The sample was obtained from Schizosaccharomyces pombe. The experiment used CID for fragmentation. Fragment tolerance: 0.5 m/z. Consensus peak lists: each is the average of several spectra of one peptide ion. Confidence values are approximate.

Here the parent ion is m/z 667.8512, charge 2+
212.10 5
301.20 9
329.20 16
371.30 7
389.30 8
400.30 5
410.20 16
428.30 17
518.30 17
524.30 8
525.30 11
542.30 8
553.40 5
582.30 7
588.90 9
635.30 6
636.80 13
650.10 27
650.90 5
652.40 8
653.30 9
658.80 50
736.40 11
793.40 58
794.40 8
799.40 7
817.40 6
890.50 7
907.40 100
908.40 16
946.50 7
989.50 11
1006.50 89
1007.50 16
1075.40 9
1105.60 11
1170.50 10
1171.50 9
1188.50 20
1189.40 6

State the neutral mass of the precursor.
1333.688 Da, obtained as 2 × (m/z − 1.00728).

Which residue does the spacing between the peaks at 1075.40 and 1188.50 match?
The distance between the peaks is 113.10, which fits the residue mass of leucine or isoleucine (L/I), 113.08.

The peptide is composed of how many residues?
Number of residues: 13.

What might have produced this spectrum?
GTAVVNGAFEEIK
Estimated confidence: 0.99

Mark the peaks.
mz,ion
212.10,b3-H2O
301.20,a4
329.20,b4
371.30,y3-H2O
389.30,y3
400.30,a5
410.20,b5-H2O
428.30,b5
518.30,y4
524.30,b6-H2O
525.30,b6-NH3
542.30,b6
553.40,y10²⁺
582.30,b7-NH3
588.90,y11²⁺
652.40,b8-H2O
653.30,b8-NH3
658.80,precursor-H2O²⁺
736.40,y6
793.40,y7
794.40,y7+i
799.40,b9-H2O
817.40,b9
890.50,y8-NH3
907.40,y8
908.40,y8+i
946.50,b10
989.50,y9-NH3
1006.50,y9
1007.50,y9+i
1075.40,b11
1105.60,y10
1170.50,b12-H2O
1171.50,b12-H2O+i
1188.50,b12
1189.40,b12+i

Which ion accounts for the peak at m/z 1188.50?
The ion b12 gives the peak at m/z 1188.50; it corresponds to the first 12 residues (GTAVVNGAFEEI), charge 1+.

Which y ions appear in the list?
y3, y4, y6, y7, y8, y9, y10 and y11.